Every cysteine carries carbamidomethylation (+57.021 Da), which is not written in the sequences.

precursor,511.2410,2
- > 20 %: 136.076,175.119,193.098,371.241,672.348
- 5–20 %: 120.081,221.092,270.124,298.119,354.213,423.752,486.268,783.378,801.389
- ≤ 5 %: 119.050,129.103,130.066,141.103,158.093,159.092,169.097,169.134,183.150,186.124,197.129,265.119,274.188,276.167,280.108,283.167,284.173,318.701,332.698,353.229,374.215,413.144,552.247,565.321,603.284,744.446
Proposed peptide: GYEWDPVR (confidence 0.99)
PTMs: none | Explained intensity: 81% | Taxon: Homo sapiens | Order not shown by the fragments: G1-Y2
Ions assigned: y1+ (175.119), y2+ (274.188), y3+ (371.241), y4+ (486.268), y5+ (672.348), y6+ (801.389), b2+ (221.092), y1-NH3+ (158.093), y3-H2O+ (353.229), y3-NH3+ (354.213), y6-H2O+ (783.378), a2+ (193.098), int PV-CO (169.134), int PV (197.129), Imm-Y (136.076), Imm-W (159.092)

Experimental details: Sample origin: Homo sapiens. Ions fragmented via HCD.